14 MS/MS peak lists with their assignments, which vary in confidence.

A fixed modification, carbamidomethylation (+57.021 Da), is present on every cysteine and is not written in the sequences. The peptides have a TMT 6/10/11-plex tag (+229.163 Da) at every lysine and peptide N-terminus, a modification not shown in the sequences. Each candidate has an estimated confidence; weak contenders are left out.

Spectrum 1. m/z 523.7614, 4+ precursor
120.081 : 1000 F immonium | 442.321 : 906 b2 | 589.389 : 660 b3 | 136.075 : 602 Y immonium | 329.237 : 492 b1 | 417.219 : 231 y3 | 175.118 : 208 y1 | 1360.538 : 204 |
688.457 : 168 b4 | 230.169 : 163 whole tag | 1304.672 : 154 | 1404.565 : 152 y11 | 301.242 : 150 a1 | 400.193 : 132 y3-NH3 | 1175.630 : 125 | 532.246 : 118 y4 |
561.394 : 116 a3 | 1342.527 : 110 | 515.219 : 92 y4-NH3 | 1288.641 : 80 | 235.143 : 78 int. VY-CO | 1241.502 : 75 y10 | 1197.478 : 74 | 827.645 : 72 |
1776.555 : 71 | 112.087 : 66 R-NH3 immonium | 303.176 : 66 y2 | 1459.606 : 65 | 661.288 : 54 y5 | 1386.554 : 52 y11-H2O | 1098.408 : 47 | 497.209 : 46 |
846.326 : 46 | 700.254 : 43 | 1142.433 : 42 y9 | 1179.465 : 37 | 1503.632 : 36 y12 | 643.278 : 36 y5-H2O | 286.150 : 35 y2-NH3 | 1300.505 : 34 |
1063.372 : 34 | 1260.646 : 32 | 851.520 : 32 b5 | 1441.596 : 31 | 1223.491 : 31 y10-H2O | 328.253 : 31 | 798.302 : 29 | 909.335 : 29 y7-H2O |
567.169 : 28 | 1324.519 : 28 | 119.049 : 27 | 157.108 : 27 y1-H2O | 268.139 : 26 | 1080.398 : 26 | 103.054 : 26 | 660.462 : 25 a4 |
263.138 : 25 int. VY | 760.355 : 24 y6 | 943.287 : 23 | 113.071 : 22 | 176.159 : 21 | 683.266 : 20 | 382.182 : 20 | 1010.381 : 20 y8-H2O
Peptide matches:
* VLFVYVNTEVEDNQR plus a calcium ion in place of two protons (+37.947 Da), site not determined [0.90]
Species: Nematostella vectensis

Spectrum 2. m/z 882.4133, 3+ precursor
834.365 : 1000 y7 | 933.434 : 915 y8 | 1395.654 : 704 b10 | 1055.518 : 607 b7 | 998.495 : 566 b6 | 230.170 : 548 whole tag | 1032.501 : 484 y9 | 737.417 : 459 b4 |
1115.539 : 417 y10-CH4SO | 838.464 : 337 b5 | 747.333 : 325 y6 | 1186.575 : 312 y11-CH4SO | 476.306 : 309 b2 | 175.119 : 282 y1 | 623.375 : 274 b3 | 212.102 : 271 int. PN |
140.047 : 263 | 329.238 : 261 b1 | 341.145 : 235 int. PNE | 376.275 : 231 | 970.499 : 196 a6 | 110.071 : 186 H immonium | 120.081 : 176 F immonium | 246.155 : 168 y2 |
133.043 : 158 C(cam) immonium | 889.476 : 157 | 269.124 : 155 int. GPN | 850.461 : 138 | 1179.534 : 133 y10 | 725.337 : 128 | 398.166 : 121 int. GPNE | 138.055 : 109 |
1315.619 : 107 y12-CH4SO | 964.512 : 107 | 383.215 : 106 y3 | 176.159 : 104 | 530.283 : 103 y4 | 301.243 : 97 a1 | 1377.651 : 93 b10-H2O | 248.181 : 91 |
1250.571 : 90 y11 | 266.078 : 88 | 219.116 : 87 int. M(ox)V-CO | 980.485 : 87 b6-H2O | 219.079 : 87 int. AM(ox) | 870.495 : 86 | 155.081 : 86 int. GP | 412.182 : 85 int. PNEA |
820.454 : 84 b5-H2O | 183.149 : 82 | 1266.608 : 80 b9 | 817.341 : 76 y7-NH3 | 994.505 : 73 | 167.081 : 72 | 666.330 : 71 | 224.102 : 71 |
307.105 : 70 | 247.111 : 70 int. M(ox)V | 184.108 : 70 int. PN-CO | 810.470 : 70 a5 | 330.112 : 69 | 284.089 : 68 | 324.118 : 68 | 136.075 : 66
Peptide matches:
* VFFNTCGPNEAM(ox)VVSGCFHAR [0.99]
Modifications: oxidation on M12 | Elemental formula: C112[13C]4H174N31[15N]O33S3 | Intensity explained: 83% | Species: Nematostella vectensis

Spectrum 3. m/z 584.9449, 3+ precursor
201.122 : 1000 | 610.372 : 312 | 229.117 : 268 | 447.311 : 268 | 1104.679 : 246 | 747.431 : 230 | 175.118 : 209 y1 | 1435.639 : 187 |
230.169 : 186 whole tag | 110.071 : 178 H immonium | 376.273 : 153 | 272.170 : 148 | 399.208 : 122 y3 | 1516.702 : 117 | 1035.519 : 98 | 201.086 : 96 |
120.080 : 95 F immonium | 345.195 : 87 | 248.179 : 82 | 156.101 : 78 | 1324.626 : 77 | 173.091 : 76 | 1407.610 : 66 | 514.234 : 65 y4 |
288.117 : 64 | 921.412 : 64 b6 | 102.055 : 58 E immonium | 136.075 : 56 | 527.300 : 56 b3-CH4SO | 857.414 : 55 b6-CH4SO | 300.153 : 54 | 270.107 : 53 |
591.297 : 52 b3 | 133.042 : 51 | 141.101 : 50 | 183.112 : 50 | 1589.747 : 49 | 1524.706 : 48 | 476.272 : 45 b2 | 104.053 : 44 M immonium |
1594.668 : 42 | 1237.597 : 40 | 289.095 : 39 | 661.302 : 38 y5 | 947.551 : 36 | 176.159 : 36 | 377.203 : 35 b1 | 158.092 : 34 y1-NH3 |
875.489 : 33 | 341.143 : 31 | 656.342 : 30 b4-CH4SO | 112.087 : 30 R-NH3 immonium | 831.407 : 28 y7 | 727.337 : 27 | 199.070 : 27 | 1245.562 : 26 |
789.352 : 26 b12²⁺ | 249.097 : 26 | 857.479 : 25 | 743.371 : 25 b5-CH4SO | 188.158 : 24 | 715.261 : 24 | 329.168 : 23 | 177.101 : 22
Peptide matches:
* M(ox)VDESNLGFDSHR as its M+1 isotope [0.95]
Modifications: oxidation on M1 | Elemental formula: C70[13C]4H115N20[15N]O26S | Intensity explained: 25% | Species: Nematostella vectensis

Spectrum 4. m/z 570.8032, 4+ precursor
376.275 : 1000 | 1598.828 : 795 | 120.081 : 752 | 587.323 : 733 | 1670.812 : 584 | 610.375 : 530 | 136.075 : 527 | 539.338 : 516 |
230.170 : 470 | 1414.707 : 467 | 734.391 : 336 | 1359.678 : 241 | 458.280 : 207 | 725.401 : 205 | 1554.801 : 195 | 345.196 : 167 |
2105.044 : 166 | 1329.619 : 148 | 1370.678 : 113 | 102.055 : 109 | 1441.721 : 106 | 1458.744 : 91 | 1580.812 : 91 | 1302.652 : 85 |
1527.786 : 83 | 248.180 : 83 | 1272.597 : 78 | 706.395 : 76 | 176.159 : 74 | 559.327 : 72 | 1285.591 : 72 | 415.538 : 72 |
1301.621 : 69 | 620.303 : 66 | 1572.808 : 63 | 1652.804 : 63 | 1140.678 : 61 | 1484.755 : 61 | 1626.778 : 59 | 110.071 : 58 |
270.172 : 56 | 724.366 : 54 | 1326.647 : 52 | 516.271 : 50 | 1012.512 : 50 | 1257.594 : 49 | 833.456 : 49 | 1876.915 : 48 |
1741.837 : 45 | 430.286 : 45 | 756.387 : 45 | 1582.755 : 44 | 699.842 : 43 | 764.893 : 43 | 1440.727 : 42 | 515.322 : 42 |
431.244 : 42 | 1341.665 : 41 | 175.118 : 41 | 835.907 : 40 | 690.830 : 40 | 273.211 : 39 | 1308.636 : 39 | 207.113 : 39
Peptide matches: no confident match

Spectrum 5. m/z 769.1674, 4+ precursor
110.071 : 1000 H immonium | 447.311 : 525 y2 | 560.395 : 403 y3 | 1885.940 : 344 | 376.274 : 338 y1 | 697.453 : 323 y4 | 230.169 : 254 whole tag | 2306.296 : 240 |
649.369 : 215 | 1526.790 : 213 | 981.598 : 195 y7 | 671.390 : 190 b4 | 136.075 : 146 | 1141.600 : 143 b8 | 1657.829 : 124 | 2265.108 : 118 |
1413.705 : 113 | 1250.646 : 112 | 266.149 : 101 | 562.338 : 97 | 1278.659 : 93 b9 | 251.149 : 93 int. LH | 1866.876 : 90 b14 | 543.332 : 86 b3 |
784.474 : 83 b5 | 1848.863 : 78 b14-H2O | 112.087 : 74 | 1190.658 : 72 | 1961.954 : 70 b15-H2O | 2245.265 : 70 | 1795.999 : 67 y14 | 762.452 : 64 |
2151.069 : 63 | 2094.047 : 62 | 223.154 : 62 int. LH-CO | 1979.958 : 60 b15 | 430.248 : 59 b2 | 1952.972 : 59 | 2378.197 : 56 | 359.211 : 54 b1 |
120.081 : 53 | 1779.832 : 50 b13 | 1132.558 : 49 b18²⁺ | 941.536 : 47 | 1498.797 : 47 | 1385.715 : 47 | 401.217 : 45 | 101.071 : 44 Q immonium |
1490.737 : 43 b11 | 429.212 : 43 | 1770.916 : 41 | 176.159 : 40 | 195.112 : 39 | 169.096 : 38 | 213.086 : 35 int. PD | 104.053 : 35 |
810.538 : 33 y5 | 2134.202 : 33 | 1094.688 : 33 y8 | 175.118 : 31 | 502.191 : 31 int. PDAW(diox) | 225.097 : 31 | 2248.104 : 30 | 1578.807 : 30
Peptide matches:
* EALQINQDHPDAW(diox)SLIGNLHLAK [0.85]
Modifications: dioxidation on W13 | Elemental formula: C131[13C]8H219N35[15N]2O41 | Intensity explained: 61% | Species: Nematostella vectensis

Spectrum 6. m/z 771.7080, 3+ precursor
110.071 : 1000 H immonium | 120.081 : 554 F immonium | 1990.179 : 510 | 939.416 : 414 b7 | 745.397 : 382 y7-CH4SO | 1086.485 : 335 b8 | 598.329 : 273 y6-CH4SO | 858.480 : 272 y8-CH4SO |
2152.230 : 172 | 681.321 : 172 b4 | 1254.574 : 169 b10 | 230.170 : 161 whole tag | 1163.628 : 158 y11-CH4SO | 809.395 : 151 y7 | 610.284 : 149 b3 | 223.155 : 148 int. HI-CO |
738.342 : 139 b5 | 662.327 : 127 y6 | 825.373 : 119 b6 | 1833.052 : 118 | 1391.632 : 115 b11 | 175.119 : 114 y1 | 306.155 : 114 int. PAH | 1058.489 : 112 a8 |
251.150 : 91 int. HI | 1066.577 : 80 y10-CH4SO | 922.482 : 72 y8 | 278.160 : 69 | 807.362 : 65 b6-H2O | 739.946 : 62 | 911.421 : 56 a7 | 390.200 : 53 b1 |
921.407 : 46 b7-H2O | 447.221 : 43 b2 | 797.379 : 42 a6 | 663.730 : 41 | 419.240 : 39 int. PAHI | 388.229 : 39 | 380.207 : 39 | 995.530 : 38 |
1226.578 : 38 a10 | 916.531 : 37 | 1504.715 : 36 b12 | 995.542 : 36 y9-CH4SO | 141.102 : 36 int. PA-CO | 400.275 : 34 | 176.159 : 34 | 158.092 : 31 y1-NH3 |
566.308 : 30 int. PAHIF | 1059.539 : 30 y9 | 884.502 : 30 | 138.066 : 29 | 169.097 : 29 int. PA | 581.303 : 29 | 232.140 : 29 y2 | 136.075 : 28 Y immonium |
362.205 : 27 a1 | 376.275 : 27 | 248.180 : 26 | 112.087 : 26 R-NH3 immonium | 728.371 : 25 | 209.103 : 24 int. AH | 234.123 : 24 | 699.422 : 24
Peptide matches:
* CGYAGSNFPAHIFPSM(ox)VGR [0.80]
* CGYAGSNFPAHIFP(ox)SMVGR [0.20]
Species: Nematostella vectensis

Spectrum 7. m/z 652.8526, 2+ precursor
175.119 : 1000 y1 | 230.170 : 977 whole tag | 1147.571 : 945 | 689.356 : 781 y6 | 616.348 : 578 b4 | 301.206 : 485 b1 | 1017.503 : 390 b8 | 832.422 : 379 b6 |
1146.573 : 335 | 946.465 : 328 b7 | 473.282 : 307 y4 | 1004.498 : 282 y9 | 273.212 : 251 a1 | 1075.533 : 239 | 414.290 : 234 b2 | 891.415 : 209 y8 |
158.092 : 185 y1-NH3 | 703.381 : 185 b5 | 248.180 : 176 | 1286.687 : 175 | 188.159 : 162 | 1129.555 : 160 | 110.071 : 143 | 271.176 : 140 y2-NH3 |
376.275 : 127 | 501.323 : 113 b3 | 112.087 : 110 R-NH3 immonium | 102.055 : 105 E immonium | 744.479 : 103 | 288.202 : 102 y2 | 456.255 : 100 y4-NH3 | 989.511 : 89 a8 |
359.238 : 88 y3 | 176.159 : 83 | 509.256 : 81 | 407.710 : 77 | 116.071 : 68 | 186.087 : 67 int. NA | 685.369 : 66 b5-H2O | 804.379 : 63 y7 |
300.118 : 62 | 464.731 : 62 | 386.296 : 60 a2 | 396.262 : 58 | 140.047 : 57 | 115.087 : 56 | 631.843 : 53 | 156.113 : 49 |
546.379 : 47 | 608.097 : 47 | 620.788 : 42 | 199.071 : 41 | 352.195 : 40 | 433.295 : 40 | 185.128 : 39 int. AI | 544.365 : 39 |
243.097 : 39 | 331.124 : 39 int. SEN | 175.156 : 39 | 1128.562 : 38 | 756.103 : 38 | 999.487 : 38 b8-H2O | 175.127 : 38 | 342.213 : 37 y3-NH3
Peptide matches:
* ALSDSENAIR [0.99]
Modifications: only the fixed ones | Elemental formula: C51[13C]4H94N15[15N]O20 | Intensity explained: 68% | Species: Nematostella vectensis

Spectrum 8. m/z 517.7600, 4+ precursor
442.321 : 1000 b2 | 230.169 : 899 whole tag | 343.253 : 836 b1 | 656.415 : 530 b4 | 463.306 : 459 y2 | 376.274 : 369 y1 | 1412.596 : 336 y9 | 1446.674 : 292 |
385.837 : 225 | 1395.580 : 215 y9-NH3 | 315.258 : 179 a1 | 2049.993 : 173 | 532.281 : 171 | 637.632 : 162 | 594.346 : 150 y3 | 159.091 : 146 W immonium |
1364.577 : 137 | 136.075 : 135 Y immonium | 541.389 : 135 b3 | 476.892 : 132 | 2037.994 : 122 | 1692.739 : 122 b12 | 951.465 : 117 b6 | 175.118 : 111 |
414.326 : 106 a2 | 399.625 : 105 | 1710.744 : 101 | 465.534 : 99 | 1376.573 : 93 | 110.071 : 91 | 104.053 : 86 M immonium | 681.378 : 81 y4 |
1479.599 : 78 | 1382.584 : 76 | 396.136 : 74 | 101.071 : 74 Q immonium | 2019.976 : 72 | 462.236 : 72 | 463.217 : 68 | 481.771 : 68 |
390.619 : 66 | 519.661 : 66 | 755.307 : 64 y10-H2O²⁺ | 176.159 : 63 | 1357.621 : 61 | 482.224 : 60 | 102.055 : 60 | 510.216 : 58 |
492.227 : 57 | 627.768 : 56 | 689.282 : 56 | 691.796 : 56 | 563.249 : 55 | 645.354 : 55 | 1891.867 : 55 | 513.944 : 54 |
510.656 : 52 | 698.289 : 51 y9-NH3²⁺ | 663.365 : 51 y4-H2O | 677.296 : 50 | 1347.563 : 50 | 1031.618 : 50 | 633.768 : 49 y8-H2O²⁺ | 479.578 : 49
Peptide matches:
* LVVDQEYWSSMSK + a potassium ion in place of a proton (+37.956 Da) (site open) [0.90]
Species: Nematostella vectensis

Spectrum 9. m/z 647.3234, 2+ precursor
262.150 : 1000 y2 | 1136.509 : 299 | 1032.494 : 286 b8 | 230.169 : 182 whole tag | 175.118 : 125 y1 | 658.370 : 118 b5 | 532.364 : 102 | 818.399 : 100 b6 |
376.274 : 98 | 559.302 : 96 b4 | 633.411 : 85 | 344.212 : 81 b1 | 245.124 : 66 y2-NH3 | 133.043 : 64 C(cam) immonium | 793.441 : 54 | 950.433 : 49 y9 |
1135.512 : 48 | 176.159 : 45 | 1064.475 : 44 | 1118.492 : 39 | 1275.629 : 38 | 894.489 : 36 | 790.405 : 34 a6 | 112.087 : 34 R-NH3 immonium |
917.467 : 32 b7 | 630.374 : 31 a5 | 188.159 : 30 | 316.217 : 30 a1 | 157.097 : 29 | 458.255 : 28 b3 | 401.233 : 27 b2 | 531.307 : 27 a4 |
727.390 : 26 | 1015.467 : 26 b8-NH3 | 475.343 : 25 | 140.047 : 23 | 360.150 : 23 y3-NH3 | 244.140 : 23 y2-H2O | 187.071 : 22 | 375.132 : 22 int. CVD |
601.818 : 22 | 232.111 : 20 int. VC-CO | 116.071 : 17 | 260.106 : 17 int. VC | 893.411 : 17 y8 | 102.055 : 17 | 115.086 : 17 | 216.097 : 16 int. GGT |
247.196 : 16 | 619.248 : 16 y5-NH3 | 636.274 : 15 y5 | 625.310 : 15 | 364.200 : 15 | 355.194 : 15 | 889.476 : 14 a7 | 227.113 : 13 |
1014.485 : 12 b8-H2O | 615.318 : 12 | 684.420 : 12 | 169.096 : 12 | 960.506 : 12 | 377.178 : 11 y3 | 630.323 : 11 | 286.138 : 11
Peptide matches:
* NGGTVCVDSR [0.99]
Modifications: only the fixed ones | Elemental formula: C48[13C]4H89N16[15N]O19S | Intensity explained: 68% | Species: Nematostella vectensis

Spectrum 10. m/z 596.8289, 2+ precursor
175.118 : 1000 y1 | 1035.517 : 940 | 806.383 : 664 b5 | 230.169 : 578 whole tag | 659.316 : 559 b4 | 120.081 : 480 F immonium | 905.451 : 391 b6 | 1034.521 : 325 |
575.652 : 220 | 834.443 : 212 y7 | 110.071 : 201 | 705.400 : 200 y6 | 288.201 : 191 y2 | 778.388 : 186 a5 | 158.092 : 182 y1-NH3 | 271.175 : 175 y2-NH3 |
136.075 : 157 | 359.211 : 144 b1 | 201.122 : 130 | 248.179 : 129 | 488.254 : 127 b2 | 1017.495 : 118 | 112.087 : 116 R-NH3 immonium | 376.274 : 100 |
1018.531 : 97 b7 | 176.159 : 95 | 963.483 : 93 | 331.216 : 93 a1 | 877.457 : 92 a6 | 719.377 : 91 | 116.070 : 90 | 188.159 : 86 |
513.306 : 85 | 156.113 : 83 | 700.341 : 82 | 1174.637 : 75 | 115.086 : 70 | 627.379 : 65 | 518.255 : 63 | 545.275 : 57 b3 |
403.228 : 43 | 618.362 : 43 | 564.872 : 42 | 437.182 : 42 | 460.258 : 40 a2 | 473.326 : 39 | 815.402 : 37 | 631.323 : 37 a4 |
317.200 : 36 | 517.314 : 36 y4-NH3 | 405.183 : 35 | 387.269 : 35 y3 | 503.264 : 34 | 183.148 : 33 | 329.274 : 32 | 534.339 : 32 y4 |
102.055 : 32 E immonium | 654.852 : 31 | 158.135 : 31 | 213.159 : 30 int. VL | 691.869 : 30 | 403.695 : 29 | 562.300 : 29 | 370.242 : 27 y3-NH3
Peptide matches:
* EEGNFVLR [0.99]
Modifications: only the fixed ones | Elemental formula: C50[13C]4H86N13[15N]O16 | Intensity explained: 60% | Species: Nematostella vectensis

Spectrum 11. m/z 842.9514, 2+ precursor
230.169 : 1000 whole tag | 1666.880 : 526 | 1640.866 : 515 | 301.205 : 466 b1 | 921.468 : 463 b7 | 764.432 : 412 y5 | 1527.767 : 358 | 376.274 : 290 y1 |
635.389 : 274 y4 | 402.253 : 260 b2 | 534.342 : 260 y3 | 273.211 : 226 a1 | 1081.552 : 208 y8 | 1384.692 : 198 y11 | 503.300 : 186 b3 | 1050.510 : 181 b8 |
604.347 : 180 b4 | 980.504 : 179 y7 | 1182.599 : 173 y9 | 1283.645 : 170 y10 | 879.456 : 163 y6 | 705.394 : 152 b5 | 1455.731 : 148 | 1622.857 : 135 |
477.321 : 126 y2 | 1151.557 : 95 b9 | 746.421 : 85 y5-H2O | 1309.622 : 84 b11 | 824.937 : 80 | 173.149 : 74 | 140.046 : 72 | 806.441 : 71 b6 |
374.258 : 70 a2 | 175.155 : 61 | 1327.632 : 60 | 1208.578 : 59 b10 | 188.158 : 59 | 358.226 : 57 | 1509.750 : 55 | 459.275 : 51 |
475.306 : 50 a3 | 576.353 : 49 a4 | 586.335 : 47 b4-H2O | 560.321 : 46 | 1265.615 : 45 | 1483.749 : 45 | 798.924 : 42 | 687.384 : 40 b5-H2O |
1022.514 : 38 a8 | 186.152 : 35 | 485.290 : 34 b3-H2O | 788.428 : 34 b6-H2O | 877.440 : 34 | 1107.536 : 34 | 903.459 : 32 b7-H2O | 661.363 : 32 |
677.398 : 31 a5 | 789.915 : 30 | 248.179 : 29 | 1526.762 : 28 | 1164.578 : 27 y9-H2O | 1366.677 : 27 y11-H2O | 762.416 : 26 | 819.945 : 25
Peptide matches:
* ATTTTTDETGTK [0.99]
Modifications: only the fixed ones | Elemental formula: C64[13C]8H123N15[15N]2O28 | Intensity explained: 70% | Species: Nematostella vectensis

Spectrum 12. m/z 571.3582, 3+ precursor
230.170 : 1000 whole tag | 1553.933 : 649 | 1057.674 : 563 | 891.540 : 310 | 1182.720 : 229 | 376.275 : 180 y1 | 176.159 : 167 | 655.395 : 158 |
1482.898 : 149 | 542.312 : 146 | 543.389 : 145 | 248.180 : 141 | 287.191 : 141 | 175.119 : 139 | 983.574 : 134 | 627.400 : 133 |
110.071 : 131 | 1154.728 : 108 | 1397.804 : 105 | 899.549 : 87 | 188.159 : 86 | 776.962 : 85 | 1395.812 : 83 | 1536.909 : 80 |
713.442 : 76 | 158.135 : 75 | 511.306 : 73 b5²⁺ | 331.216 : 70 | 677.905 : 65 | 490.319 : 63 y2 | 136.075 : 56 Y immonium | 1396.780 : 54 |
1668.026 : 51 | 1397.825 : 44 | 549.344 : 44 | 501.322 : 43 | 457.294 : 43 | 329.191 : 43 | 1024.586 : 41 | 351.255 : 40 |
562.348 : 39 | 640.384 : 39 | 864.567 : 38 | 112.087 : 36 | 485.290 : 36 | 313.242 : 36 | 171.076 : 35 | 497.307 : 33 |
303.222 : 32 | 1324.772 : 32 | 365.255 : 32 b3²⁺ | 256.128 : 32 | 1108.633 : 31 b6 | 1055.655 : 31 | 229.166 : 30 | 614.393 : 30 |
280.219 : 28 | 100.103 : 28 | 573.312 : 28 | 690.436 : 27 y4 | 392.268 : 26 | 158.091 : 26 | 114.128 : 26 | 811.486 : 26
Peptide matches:
* KAAYESLNK as its M+1 isotope [0.45]

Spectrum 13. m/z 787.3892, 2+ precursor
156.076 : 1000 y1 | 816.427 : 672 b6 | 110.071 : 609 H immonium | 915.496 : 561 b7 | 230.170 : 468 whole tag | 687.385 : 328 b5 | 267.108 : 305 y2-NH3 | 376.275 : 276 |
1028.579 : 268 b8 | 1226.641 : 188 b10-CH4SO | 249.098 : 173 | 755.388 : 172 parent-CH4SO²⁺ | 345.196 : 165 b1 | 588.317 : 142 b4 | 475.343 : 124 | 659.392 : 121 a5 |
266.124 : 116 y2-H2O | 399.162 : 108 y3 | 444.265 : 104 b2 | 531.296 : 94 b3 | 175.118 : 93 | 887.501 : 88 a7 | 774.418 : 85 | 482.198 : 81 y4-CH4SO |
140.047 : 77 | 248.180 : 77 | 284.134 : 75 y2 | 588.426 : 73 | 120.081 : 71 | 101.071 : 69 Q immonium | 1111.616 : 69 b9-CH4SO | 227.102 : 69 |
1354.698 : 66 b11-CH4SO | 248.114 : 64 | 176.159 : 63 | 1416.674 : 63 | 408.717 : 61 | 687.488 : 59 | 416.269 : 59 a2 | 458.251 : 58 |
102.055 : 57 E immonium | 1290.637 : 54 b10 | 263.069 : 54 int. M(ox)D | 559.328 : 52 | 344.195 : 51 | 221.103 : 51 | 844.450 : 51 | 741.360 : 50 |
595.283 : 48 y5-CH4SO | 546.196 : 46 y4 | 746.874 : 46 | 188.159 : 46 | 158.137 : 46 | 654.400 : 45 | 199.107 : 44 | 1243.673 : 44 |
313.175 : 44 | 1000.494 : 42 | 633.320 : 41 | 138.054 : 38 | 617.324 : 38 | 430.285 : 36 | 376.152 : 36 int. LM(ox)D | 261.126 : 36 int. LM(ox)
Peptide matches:
* DVSGVEVLM(ox)DQH [0.99]
Modifications: oxidation on M9 | Elemental formula: C63[13C]4H109N16[15N]O24S | Intensity explained: 74% | Species: Nematostella vectensis

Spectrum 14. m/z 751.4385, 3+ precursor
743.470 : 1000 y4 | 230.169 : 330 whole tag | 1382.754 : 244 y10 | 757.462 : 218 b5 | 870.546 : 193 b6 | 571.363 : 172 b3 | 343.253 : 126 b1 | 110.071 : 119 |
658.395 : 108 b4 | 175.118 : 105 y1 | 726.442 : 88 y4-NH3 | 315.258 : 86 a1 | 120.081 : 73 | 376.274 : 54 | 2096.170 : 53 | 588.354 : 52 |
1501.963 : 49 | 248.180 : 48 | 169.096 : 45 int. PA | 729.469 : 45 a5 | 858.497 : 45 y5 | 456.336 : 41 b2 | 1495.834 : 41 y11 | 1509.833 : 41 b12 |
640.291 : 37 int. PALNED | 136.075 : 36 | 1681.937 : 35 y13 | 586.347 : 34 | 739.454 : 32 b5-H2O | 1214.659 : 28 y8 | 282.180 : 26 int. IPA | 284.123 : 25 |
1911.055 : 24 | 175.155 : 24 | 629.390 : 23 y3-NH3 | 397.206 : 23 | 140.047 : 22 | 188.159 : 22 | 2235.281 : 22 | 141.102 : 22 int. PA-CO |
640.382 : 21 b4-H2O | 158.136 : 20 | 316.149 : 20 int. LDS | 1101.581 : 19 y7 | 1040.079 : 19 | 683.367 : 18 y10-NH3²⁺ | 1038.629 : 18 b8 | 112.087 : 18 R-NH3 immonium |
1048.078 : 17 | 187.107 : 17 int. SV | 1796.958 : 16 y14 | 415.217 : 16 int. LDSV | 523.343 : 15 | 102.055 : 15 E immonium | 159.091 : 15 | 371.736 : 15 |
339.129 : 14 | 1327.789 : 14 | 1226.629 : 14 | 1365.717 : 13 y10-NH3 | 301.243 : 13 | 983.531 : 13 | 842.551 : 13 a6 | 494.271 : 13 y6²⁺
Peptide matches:
* ILDSVIPALNEDPNKR [0.99]
Modifications: only the fixed ones | Elemental formula: C94[13C]8H172N24[15N]2O30 | Intensity explained: 80% | Species: Nematostella vectensis

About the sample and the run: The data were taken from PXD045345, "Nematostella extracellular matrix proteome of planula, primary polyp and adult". This sample is of Nematostella vectensis origin. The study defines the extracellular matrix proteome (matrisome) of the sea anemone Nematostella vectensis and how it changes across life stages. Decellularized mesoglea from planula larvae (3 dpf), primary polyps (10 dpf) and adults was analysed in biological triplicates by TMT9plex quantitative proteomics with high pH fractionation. The digest was prepared with trypsin. The experiment used Q Exactive as its mass spectrometer.